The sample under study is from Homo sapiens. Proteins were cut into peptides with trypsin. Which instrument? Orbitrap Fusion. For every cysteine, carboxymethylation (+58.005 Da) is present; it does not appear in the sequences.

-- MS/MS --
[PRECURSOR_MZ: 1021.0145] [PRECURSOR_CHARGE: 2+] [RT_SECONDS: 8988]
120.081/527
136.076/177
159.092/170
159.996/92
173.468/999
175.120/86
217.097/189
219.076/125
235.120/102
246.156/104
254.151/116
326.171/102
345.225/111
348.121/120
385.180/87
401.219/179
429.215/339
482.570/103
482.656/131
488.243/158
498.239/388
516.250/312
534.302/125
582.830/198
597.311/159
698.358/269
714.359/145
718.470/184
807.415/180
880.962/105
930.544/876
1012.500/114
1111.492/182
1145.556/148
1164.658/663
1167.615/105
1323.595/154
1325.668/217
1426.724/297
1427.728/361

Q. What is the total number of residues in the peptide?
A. 18 amino acid residues.

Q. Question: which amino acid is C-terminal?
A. R, that is, arginine.

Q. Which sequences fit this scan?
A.
1. (pyro)-QGIFSVTCPHPDIFLVAR: 99%

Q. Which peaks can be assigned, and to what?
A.
y1	175.120
y2	246.156
y3	345.225
y6	718.470
y8	930.544
y9++	534.302
y10	1164.658
y10++	582.830
y11	1325.668
y12	1426.724
b4	429.215
b5	516.250
b10	1111.492
b5-H2O	498.239
b6-H2O	597.311
b7-H2O	698.358
a3	254.151
a4	401.219
parent-NH3++	1012.500
internal PH	235.120
internal PDI	326.171
imm F	120.081
y12 M+1	1427.728

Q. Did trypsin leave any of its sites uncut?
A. Missed cleavages: none.

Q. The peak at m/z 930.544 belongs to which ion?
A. The ion observed at m/z 930.544 is y8. It represents the last 8 residues (PDIFLVAR), charge 1+.

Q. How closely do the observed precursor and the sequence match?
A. Computed m/z 1021.0142, giving +0.3 ppm error.